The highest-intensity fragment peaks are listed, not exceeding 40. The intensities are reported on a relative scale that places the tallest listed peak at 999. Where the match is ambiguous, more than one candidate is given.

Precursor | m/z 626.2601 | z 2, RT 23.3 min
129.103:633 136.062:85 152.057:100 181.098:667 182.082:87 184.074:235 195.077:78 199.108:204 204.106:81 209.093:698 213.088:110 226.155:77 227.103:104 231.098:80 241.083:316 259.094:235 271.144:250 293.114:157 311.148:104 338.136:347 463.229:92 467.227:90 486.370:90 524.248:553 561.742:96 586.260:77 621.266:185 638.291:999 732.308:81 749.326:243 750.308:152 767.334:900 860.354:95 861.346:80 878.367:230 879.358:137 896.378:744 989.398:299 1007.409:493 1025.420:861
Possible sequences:
1. EPEEENGREY [99%]
Mods: none
Monoisotopic mass: 1250.5051 Da
Precursor mass error: +0.4 ppm
Bond coverage: 8 of 9
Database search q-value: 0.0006
Taxon: Homo sapiens
Labelled peaks: 182.082 y1 | 467.227 y3 | 524.248 y4 | 638.291 y5 | 767.334 y6 | 896.378 y7 | 1025.420 y8 | 561.742 y9++ | 227.103 b2 | 293.114 y2-H2O | 621.266 y5-NH3 | 749.326 y6-H2O | 750.308 y6-NH3 | 878.367 y7-H2O | 879.358 y7-NH3 | 1007.409 y8-H2O | 209.093 b2-H2O | 338.136 b3-H2O | 199.108 a2 | 231.098 int EE-CO | 241.083 int EE-H2O | 259.094 int EE

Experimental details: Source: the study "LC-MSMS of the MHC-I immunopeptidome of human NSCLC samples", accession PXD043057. The sample originates from Homo sapiens. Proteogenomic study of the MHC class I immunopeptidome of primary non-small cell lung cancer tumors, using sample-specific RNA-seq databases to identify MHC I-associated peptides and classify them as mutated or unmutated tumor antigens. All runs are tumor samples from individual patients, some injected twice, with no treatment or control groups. Conditions of this sample: material: lung tumor tissue; clinical group: non-small cell lung carcinoma; extract: MHC class I immunoprecipitation (W6/32), eluted peptides. The peptides under study were measured in the absence of a protease digestion step. Mass spectrometer: orbitrap.